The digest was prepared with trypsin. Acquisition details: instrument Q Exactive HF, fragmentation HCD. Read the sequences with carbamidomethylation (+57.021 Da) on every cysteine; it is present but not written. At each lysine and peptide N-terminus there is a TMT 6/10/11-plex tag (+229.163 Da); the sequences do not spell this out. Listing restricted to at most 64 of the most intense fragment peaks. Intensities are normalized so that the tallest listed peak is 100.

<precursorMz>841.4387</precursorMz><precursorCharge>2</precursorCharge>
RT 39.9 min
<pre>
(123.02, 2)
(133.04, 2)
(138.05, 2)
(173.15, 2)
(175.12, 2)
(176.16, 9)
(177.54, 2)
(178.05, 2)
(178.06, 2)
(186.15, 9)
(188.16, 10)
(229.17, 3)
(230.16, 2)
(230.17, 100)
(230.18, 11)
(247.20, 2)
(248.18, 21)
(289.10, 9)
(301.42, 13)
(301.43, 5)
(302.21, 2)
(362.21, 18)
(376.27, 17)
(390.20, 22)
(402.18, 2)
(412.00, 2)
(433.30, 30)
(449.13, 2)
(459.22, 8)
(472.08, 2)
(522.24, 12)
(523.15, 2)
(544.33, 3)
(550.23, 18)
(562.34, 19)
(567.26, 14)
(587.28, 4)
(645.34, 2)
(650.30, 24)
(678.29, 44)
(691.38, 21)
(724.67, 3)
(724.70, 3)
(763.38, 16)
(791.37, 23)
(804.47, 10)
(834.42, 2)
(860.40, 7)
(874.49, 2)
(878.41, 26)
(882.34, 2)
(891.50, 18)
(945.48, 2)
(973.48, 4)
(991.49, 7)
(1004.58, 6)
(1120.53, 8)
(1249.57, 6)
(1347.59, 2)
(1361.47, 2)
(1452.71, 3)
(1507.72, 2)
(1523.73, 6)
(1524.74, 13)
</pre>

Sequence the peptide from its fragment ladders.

The precursor m/z of 841.4387 at charge 2+ translates to a neutral mass of 1680.863 Da.

y series, read from the C-terminus, starting from water plus a proton (19.018):
y1 376.27: +357.25 = K(+229.16)
y2 433.30: +57.03 = G
y3 562.34: +129.04 = E
y4 691.38: +129.04 = E
y5 804.47: +113.09 = L/I
y6 891.50: +87.03 = S
y7 1004.58: +113.08 = L/I
From the final y ion to the whole peptide (MH+): 677.29 = a gap, left open

Here is the b series, read from the N-terminus and starting from a proton (1.007):
b1 390.20: +389.19 = C(+57.02) with the terminal +229.16
b2 550.23: +160.03 = C(+57.02)
b3 678.29: +128.06 = Q
b4 791.37: +113.08 = L/I
b5 878.41: +87.04 = S
b6 991.49: +113.08 = L/I
b7 1120.53: +129.04 = E
b8 1249.57: +129.04 = E
What is left from the last b ion to MH+ less water: 414.29 = a mass that would fit G + K(+229.16)

With a calculated mass of 1680.858 Da, CCQISIEEGK is the matched peptide. The mass differences alone cannot distinguish L from I.

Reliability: 99%
Fragment ions: 133.04 -> Imm-C(cam), 230.17 -> intact tag, 289.10 -> int. CQ, 362.21 -> a1, 376.27 -> y1, 390.20 -> b1, 402.18 -> int. CQI, 433.30 -> y2, 522.24 -> a2, 544.33 -> y3-H2O, 550.23 -> b2, 562.34 -> y3, 650.30 -> a3, 678.29 -> b3, 691.38 -> y4, 763.38 -> a4, 791.37 -> b4, 804.47 -> y5, 860.40 -> b5-H2O, 878.41 -> b5, 891.50 -> y6, 973.48 -> b6-H2O, 991.49 -> b6, 1004.58 -> y7, 1120.53 -> b7, 1249.57 -> b8